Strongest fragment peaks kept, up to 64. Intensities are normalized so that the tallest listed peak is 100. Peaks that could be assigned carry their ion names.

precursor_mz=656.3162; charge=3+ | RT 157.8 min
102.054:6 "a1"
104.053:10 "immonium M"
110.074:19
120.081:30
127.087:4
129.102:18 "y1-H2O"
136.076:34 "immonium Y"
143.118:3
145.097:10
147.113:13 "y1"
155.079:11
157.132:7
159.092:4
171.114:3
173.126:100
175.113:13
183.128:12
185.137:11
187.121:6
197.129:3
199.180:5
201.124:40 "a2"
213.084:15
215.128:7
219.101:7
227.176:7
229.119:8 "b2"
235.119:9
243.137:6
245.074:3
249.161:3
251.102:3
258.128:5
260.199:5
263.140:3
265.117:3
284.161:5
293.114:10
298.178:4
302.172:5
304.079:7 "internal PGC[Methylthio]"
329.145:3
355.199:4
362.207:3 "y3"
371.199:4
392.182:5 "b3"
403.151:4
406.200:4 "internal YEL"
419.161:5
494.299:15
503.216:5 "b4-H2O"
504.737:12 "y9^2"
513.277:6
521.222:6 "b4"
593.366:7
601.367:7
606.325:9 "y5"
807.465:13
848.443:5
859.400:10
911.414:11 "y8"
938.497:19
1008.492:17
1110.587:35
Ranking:
* EVYELPDIPGC[Methylthio]VLMQSK (very strong, 99%)
Mods: methylthio (MMTS) blocking on C11
Explained intensity: 28%
Backbone bonds with an ion: 8 of 16
Further peaks fit a co-eluting peptide: TVTAMDVVYALK (2+, m/z 655.85): 260.199 [y2] | 302.172 [b3] | 494.299 [y4] | 593.366 [y5] | 807.465 [y7] | 938.497 [y8] | 1110.587 [y10]

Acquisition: Sample: Gallus gallus. The sample: strain: specific-pathogen-free White Leghorn; material: spleen; time: 4 days post-infection. Proteolytic enzyme: trypsin. Mass spectrometer used: Q Exactive.